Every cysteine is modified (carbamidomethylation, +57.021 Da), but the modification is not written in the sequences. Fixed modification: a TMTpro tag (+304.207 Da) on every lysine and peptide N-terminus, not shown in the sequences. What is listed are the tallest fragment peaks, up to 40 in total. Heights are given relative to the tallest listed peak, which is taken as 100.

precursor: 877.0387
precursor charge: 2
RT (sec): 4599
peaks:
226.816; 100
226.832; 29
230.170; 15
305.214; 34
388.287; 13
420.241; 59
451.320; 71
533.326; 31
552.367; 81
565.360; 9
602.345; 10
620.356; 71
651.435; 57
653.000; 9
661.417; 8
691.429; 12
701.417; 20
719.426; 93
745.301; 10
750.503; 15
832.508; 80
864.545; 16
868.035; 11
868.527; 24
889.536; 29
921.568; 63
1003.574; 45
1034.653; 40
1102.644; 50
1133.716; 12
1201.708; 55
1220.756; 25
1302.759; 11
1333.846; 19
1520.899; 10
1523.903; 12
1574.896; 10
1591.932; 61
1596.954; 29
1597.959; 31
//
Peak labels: {"719.426": "b4", "552.367": "y2", "832.508": "b5", "451.320": "y1", "620.356": "b3", "921.568": "y6", "420.241": "b1", "651.435": "y3", "1201.708": "b9", "1102.644": "b8", "1003.574": "b7", "1034.653": "y7", "305.214": "tag ion", "533.326": "b2", "889.536": "b6", "1220.756": "y9", "868.527": "prec-NH3++", "701.417": "b4-H2O", "1333.846": "y10", "864.545": "y5", "750.503": "y4", "691.429": "a4", "1133.716": "y8", "1302.759": "b10", "868.035": "prec-H2O++", "602.345": "b3-H2O"}
Ranking:
1. DLSVIGNVVTK (prob. 99%)
Modified residues: only the fixed ones
Precursor mass error: -0.8 ppm
Share of listed intensity explained: 75%
Protein: Organic solvent tolerance-like N-terminal domain-containing protein (Bd0840, Q6MPL1)
Location: 135-145
Protein's organism: Bdellovibrio bacteriovorus
Residues the ladder does not order: none

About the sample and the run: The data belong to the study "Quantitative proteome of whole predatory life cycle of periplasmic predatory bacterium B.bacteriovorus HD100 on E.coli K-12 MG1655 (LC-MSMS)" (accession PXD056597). Material from Bdellovibrio bacteriovorus HD100 was analysed. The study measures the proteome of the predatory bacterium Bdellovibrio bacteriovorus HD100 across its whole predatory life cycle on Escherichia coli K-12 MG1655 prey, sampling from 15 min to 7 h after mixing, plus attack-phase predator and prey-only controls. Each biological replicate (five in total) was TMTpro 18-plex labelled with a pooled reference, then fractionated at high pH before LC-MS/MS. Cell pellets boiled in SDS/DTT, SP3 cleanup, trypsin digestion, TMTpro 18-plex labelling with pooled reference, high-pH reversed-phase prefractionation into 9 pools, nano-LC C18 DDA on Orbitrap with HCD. Sample conditions: strain: HD100 and K-12 MG1655; material: cell pellet; genotype: wild type; medium: Ca/HEPES buffer. The protein sample was treated with trypsin for digestion. Analysis was carried out on Orbitrap Fusion Lumos.